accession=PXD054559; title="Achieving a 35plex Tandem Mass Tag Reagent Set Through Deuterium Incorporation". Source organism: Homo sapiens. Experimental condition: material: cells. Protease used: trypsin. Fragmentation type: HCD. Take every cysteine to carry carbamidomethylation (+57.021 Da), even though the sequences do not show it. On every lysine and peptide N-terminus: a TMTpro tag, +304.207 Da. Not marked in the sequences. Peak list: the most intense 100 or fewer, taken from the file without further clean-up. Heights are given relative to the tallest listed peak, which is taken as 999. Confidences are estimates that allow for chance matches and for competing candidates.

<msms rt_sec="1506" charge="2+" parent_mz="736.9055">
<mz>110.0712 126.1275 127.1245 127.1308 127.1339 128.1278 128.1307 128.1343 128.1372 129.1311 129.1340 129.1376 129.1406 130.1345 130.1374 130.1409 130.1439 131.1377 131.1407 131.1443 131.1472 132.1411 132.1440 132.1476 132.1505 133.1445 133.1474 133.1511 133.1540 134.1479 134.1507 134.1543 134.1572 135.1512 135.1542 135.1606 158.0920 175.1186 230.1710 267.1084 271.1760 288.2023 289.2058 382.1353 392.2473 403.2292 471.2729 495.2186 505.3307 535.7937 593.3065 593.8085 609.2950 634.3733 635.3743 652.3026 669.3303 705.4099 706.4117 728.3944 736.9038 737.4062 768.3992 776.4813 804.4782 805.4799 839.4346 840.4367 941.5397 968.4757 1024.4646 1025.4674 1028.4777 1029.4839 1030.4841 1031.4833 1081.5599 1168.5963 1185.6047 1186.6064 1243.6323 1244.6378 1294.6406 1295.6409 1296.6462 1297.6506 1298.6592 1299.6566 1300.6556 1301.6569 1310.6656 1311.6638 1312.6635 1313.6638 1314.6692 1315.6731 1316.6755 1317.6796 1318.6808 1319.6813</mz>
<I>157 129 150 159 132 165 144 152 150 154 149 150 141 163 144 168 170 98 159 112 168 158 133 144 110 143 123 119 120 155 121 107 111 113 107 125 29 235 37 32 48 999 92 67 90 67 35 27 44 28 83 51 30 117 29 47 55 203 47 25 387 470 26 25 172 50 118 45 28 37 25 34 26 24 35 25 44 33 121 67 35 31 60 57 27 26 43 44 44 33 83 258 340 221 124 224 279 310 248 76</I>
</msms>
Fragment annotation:
m/z 110.0712: imm(H)
m/z 126.1275: reporter ion
m/z 127.1245: reporter ion
m/z 127.1308: reporter ion
m/z 127.1339: reporter ion
m/z 128.1278: reporter ion
m/z 128.1307: reporter ion
m/z 128.1343: reporter ion
m/z 128.1372: reporter ion
m/z 129.1311: reporter ion
m/z 129.1340: reporter ion
m/z 129.1376: reporter ion
m/z 129.1406: reporter ion
m/z 130.1345: reporter ion
m/z 130.1374: reporter ion
m/z 130.1409: reporter ion
m/z 130.1439: reporter ion
m/z 131.1377: reporter ion
m/z 131.1407: reporter ion
m/z 131.1443: reporter ion
m/z 131.1472: reporter ion
m/z 132.1411: reporter ion
m/z 132.1440: reporter ion
m/z 132.1476: reporter ion
m/z 132.1505: reporter ion
m/z 133.1445: reporter ion
m/z 133.1474: reporter ion
m/z 133.1511: reporter ion
m/z 133.1540: reporter ion
m/z 134.1479: reporter ion
m/z 134.1507: reporter ion
m/z 134.1543: reporter ion
m/z 134.1572: reporter ion
m/z 135.1512: reporter ion
m/z 135.1542: reporter ion
m/z 135.1606: reporter ion
m/z 158.0920: y1-17
m/z 175.1186: y1
m/z 267.1084: int(HE)
m/z 271.1760: y2-17
m/z 288.2023: y2
m/z 289.2058: y2 isotope
m/z 382.1353: int(HED)
m/z 392.2473: b1
m/z 403.2292: y3
m/z 471.2729: b6(2+)
m/z 495.2186: int(HEDI)
m/z 505.3307: b2
m/z 535.7937: b7(2+)
m/z 593.3065: b8(2+)
m/z 593.8085: b8(2+) isotope
m/z 634.3733: b3
m/z 635.3743: b3 isotope
m/z 652.3026: y5-17
m/z 669.3303: y5
m/z 705.4099: b4
m/z 706.4117: b4 isotope
m/z 728.3944: p-17(2+)
m/z 736.9038: p(2+)
m/z 737.4062: p(2+) isotope
m/z 768.3992: y6
m/z 776.4813: a5
m/z 804.4782: b5
m/z 805.4799: b5 isotope
m/z 839.4346: y7
m/z 840.4367: y7 isotope
m/z 941.5397: b6
m/z 968.4757: y8
m/z 1081.5599: y9
m/z 1185.6047: b8
m/z 1186.6064: b8 isotope
Peptide: SIEAVHEDIR
Probability: 99%
Elemental formula: C57[13C]7H106N16[15N]2O21
Calculated mass: 1471.7955 Da
Precursor error: +0.6 ppm
Species: Homo sapiens
Neutral mass: 1471.796 Da
Order not shown by the fragments: none